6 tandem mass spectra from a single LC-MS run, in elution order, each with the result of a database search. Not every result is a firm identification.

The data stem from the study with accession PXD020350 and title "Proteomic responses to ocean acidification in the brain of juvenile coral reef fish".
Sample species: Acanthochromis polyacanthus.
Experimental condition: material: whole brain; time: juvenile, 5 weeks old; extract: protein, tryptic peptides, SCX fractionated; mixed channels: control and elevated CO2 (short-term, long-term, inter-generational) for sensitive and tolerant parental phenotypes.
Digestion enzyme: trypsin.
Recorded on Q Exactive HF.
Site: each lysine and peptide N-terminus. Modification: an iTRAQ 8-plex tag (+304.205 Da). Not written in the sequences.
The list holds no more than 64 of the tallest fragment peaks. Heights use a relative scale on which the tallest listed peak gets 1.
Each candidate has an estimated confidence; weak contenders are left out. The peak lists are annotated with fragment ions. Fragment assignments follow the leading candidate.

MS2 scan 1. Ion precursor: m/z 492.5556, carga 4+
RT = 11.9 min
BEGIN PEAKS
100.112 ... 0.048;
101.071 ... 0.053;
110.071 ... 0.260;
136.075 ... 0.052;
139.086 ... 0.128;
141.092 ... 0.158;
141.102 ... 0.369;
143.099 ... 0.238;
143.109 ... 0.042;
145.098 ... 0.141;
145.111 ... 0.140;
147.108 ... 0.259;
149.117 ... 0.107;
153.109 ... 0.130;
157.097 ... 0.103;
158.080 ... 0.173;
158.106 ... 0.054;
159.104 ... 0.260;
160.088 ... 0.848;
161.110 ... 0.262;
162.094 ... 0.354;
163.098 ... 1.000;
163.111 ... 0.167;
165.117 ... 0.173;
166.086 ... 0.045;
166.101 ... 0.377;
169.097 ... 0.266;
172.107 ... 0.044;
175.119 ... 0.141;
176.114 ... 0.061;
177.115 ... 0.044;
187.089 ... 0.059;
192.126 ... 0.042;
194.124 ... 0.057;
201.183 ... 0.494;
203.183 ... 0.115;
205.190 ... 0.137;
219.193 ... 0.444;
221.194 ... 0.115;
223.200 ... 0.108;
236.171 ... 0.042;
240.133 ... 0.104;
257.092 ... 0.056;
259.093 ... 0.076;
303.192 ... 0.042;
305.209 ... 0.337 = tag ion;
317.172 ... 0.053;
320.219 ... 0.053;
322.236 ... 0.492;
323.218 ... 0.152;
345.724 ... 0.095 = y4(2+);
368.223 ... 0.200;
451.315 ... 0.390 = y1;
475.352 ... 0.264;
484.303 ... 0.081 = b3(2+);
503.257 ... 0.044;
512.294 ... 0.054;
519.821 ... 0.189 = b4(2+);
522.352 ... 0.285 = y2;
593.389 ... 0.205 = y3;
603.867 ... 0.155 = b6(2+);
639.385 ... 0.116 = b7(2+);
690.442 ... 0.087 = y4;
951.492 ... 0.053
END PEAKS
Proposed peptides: {"KTEAPAAPAAK": "90%"}
Error: -2.4 ppm
Cleavages seen: 7 of 10
Measured neutral mass: 1966.193 Da

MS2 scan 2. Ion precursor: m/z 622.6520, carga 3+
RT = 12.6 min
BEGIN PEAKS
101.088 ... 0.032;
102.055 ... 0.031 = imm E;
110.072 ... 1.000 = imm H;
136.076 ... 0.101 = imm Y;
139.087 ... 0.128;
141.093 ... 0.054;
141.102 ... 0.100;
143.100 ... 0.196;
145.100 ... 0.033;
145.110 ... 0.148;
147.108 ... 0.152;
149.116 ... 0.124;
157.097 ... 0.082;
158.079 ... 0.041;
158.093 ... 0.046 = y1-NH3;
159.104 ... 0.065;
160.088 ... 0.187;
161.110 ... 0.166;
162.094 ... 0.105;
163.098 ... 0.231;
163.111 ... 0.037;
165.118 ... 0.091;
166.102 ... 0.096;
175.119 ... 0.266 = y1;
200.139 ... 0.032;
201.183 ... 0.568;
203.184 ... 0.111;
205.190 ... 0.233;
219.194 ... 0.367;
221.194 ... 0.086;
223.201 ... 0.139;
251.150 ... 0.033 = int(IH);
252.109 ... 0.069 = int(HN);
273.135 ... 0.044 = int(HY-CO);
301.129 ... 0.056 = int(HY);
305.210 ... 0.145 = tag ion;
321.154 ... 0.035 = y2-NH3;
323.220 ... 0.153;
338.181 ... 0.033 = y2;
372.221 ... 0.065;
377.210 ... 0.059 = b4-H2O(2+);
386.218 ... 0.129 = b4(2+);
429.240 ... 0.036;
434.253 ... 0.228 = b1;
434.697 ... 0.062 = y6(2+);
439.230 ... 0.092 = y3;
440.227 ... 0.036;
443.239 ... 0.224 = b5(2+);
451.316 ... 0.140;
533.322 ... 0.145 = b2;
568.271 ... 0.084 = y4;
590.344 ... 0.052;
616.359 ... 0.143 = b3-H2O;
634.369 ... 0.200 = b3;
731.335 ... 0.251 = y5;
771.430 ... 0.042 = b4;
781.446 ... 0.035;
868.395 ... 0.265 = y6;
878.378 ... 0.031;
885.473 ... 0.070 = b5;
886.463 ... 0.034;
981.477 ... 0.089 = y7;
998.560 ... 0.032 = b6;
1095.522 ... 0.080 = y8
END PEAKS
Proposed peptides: {"EVTHNIHYETYR": "99%"}
Error: -1.8 ppm
Cleavages seen: 11 of 11
Measured neutral mass: 1864.934 Da

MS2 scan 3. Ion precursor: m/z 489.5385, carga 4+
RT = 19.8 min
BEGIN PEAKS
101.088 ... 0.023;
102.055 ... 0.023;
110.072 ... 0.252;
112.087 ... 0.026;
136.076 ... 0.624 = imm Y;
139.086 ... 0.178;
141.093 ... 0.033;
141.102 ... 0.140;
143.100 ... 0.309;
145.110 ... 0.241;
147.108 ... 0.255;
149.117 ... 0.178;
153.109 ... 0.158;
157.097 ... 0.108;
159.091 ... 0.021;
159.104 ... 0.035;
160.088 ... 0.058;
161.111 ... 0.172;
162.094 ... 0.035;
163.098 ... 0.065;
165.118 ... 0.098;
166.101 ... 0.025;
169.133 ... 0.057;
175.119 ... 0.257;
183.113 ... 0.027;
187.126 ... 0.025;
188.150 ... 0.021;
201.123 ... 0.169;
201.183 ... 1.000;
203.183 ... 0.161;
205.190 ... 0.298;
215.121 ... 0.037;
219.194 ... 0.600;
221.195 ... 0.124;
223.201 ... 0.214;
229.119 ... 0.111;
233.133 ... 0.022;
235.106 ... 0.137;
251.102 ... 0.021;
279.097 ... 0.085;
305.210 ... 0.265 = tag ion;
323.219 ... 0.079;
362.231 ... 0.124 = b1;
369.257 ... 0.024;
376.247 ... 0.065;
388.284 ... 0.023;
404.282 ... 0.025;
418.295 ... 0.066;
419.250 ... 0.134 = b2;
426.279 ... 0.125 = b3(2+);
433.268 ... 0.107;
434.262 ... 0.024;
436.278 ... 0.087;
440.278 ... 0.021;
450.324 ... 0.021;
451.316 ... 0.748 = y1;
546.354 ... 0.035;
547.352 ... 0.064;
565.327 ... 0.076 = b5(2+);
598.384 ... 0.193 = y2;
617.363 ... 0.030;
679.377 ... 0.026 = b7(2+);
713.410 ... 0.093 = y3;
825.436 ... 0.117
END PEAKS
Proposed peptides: {"GGKYDLDFK": "99%"}
Error: -2.2 ppm
Cleavages seen: 7 of 8
Measured neutral mass: 1954.125 Da

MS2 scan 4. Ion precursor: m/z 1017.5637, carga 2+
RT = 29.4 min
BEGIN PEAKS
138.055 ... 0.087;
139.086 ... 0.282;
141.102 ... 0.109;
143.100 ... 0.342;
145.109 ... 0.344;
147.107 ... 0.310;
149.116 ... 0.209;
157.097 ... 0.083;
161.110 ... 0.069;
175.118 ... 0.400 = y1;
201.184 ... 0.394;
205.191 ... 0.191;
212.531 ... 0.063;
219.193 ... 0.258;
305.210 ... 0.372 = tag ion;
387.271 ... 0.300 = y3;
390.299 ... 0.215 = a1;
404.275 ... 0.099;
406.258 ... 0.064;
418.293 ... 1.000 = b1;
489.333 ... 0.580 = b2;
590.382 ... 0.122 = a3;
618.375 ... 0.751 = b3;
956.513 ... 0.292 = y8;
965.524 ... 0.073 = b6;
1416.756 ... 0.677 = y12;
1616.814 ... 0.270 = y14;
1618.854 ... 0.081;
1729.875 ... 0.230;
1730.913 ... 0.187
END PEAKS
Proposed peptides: {"IAEPSYLPTQQDVLR": "99%"}
Error: +1.4 ppm
Cleavages seen: 7 of 14
Measured neutral mass: 2033.113 Da

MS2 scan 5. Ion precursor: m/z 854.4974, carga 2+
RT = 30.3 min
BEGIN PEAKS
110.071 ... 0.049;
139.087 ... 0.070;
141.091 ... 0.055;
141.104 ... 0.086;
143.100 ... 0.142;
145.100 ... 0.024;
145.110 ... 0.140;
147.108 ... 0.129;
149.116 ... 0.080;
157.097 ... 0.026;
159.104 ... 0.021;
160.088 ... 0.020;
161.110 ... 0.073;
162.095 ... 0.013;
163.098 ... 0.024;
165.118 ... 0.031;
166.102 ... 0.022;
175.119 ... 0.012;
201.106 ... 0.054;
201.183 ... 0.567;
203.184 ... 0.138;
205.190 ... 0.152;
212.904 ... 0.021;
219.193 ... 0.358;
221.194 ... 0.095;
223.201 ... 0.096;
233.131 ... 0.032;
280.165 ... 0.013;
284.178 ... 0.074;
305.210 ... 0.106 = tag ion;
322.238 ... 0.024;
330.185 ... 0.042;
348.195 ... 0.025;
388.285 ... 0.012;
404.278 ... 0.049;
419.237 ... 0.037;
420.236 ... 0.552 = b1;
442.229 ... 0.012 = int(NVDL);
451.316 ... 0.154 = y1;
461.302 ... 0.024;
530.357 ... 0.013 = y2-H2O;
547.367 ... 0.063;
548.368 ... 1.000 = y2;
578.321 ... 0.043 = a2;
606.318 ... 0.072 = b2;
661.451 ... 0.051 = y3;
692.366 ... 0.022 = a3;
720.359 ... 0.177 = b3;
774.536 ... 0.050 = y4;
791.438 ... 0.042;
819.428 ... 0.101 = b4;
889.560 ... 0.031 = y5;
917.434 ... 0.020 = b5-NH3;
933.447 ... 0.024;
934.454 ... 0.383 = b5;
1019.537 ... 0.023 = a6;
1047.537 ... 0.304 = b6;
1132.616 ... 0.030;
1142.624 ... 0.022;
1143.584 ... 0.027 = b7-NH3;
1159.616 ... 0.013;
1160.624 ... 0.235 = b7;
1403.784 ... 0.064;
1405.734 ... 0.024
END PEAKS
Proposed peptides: {"DWNVDLIPK": "99%"}
Error: -0.8 ppm
Cleavages seen: 8 of 8
Measured neutral mass: 1706.980 Da

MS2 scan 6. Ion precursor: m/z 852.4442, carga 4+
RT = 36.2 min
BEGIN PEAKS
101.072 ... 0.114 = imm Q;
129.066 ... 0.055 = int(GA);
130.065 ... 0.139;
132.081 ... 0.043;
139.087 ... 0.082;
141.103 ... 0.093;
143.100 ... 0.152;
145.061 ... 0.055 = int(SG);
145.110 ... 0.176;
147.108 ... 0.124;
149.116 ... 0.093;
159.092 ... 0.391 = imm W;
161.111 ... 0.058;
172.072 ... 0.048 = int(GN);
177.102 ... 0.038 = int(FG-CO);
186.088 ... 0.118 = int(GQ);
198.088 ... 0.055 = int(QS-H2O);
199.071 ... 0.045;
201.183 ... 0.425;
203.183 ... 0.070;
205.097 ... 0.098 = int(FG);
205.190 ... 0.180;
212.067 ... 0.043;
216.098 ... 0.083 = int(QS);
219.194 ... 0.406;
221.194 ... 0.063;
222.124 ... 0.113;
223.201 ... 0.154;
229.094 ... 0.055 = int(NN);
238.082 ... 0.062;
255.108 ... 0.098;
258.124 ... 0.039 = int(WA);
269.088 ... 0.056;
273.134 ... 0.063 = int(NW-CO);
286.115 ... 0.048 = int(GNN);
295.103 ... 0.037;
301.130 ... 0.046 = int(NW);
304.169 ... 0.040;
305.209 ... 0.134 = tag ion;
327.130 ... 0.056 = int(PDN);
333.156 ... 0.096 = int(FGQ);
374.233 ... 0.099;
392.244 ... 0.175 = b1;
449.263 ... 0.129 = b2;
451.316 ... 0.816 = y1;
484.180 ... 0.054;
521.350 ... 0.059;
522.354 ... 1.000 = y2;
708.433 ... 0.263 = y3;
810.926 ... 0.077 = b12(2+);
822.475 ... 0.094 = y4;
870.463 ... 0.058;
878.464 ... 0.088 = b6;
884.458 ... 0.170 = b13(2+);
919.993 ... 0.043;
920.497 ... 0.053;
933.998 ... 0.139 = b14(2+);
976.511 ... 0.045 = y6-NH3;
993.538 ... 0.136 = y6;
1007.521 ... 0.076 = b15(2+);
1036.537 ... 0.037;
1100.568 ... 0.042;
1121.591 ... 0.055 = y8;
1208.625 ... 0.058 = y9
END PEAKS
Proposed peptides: {"SGPFGQLFRPDNFVFGQSGAGNNWAK": "50%", "SGPFGQIFRPDNFVFGQSGAGNNWAK": "50%"}
Leucine and isoleucine cannot be told apart here.
Measured neutral mass: 3405.748 Da